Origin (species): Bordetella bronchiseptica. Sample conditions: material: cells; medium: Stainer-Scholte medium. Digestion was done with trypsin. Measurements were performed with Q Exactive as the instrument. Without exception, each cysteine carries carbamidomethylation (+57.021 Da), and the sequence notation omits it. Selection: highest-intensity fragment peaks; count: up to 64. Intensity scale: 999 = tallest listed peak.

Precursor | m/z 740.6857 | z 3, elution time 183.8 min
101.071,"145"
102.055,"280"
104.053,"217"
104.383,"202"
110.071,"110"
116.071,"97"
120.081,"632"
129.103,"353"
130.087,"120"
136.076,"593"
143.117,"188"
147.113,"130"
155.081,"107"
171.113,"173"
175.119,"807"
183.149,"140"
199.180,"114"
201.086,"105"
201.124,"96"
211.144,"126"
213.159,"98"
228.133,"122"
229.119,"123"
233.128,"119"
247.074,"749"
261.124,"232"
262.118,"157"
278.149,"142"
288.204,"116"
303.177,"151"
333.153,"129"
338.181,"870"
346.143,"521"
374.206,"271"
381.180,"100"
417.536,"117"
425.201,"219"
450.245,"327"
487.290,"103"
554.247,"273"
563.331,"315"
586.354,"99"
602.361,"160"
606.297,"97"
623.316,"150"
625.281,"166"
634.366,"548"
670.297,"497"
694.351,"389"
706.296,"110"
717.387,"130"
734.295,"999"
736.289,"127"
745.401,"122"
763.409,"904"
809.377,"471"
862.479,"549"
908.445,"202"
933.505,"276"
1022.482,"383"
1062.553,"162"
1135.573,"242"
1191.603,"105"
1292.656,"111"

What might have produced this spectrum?
* M[Oxidation]M[Oxidation]RPGEPPTEEAVEALFQR - 98%

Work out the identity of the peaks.
101.071 immonium Q | 102.055 immonium E | 104.053 immonium M | 120.081 immonium F | 175.119 y1 | 303.177 y2 | 425.201 internal EPPT | 450.245 y3 | 554.247 internal PPTEE | 563.331 y4 | 625.281 internal PPTEEA | 634.366 y5 | 670.297 b6-CH4SO | 706.296 a6 | 734.295 b6 | 745.401 y6-H2O | 763.409 y6 | 862.479 y7 | 933.505 y8 | 1062.553 y9 | 1191.603 y10 | 1292.656 y11
Probable co-eluting peptide: MDVLNVDAGIDYR, charge 2, m/z 740.86; its peaks: 247.074 b2 | 338.181 y2 | 346.143 b3 | 623.316 y5 | 694.351 y6 | 809.377 y7 | 908.445 y8 | 1022.482 y9 | 1135.573 y10